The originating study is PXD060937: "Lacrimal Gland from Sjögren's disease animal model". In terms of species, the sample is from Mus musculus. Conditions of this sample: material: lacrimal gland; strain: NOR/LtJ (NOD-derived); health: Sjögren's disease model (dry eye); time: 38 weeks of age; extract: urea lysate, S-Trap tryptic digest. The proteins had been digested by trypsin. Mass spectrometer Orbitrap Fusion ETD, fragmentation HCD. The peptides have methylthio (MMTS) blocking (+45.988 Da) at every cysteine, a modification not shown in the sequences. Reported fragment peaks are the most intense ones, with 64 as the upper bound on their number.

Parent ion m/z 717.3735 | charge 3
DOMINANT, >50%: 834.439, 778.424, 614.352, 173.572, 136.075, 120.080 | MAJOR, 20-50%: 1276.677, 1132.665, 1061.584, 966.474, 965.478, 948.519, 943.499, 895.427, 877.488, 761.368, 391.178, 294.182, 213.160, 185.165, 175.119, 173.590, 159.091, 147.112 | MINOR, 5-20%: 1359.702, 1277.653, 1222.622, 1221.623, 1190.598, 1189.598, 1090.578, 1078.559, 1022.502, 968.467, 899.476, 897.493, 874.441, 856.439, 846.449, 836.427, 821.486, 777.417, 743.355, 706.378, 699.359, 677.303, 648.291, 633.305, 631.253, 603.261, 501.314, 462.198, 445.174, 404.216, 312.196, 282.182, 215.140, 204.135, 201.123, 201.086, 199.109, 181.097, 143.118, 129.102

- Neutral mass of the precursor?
  In daltons, 2149.099, from (m/z − 1.00728) × 3.

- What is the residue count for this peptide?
  Residue count: 19.

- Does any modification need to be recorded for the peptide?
  No, none to report.

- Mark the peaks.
  y1 +K = 147.112 | y2 +G = 204.135 | y4 +AE = 404.216 | y6 +PL = 614.352 | y7 +Y = 777.417 | y8 +G = 834.439 | y9 +M = 965.478 | y10 +L = 1078.559 | y12 +PT = 1276.677 | b4 = 462.198 | b6 +WI = 761.368 | b7 +I = 874.441 | y1-18 = 129.102 | b4-17 = 445.174 | b5-17 = 631.253 | b6-18 = 743.355 | b7-18 = 856.439 | a7 = 846.449 | internal-PLA = 282.182 | internal-FGW = 391.178 | F immonium = 120.080 | Y immonium = 136.075 | W immonium = 159.091 | y9+i = 966.474

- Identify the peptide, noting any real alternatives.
  QEFGWIIPTLMGYPLAEGK 0.99